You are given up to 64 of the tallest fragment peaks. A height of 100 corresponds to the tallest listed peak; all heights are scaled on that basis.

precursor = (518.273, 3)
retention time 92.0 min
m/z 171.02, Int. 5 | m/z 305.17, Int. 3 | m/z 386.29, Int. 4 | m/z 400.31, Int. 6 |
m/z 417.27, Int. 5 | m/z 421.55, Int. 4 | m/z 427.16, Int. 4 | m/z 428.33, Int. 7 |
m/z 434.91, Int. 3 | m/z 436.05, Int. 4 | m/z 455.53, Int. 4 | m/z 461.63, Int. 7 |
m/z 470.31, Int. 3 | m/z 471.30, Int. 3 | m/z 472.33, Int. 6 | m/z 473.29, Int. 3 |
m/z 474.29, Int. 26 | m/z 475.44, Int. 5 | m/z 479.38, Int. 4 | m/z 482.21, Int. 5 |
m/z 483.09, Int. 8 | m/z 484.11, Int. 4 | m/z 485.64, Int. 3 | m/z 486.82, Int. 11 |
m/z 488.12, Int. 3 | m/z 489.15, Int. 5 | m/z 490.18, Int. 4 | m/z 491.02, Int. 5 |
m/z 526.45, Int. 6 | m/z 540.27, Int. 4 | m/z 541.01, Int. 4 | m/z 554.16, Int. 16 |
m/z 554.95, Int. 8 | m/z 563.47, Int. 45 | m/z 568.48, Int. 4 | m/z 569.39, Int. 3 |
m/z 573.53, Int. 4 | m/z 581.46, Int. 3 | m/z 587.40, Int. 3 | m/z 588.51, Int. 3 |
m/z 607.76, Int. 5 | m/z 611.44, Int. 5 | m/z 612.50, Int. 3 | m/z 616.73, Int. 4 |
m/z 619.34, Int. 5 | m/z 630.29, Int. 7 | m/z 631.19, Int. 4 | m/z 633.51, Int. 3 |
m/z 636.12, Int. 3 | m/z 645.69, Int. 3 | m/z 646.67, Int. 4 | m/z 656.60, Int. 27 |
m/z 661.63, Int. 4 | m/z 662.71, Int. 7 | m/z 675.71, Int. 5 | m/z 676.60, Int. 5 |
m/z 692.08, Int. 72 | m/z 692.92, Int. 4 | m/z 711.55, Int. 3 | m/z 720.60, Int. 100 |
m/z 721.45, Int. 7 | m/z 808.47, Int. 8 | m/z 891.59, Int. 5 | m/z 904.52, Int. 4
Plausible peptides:
#1 LGAWPHGGFGVGLER (0.99)
PTMs: none; Elemental formula: C72H105N21O18; Intensity explained: 54%; Precursor neutral mass: 1551.797 Da; Order taken from the database: P5-H6, G7-G10, L13-R15
Interpreted peaks: 171.02 (b2), 417.27 (y3), 428.33 (b4), 474.29 (y4), 475.44 (y4 iso1), 563.47 (y11++), 573.53 (y5), 656.60 (y12++), 692.08 (y13++), 720.60 (y14++), 891.59 (y9)

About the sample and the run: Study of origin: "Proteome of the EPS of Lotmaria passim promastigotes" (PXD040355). Sample conditions: organism: Lotmaria passim; material: extracellular polymeric substances with extracellular vesicles from promastigotes; time: late-log phase; extract: 100,000 x g ultracentrifugation pellet, in-gel trypsin digest. Digestion enzyme: trypsin. Instrument: LTQ Orbitrap Velos (fragmentation by CID). Low-resolution MS/MS; allow 0.5 m/z on fragment masses.